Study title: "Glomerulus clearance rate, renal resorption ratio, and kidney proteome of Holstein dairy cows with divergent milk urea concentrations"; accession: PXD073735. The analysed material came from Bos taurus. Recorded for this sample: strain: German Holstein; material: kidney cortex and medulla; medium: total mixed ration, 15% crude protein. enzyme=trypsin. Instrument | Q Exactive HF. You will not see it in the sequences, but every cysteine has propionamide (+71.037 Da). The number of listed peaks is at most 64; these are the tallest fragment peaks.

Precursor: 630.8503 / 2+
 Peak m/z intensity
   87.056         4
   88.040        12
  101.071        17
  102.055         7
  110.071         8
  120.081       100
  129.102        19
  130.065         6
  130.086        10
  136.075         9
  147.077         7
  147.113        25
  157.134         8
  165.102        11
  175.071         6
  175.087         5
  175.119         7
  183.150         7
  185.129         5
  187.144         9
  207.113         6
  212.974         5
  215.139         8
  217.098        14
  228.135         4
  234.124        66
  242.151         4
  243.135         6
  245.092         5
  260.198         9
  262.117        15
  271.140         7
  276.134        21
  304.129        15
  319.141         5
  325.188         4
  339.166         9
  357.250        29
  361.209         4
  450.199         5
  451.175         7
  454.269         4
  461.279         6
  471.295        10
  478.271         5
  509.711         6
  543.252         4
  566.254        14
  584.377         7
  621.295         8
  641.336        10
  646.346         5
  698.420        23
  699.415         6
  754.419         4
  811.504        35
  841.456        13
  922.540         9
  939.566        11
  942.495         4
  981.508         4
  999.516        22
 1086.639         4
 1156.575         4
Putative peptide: SSFQLNLNPLK
Conf.: very high, 99%
Molecular formula: C57H93N15O17 | Calculated mass: 1259.6874 Da | Error: -1.1 ppm | From protein: Synaptophysin like 1 (SYPL1, A0A3S5ZPC1) | Residues: 61-71 | Specificity: one end was not made by the enzyme | Order not fixed by the main ion series: none
Peak assignments:
- 87.06: imm N
- 101.07: imm Q
- 120.08: imm F
- 129.10: y1-H2O
- 130.09: y1-NH3
- 147.08: a2
- 147.11: y1
- 175.07: b2
- 228.14: internal LN
- 242.15: internal QL
- 260.20: y2
- 276.13: internal FQ
- 304.13: b3-H2O
- 325.19: internal LNP
- 357.25: y3
- 450.20: b4
- 454.27: y4-NH3
- 471.30: y4
- 584.38: y5
- 698.42: y6
- 811.50: y7
- 922.54: y8-NH3
- 939.57: y8
- 1086.64: y9